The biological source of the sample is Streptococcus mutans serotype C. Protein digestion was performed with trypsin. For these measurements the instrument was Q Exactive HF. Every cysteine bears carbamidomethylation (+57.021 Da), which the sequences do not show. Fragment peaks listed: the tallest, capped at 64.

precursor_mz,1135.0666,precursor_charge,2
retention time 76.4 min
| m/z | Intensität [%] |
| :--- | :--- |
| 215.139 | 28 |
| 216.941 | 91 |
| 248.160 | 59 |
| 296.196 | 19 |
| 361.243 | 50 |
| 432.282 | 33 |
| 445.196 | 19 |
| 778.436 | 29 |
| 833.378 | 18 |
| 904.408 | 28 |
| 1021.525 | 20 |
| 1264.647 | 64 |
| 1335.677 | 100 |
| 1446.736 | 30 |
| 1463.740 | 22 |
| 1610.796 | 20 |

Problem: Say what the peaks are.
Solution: 248.160 [y2 +TK], 361.243 [y3 +L], 432.282 [y4 +A], 778.436 [y7 +FQA], 1021.525 [y9 +QD], 1264.647 [y11 +KD], 1335.677 [y12 +A], 1463.740 [y13 +Q], 1610.796 [y14 +F], 215.139 [b2 +IT], 1446.736 [y13-NH3], 296.196 [b3-H2O]

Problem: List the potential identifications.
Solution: ITVEDTFQAKDQDFQAALTK
ID confidence: 0.99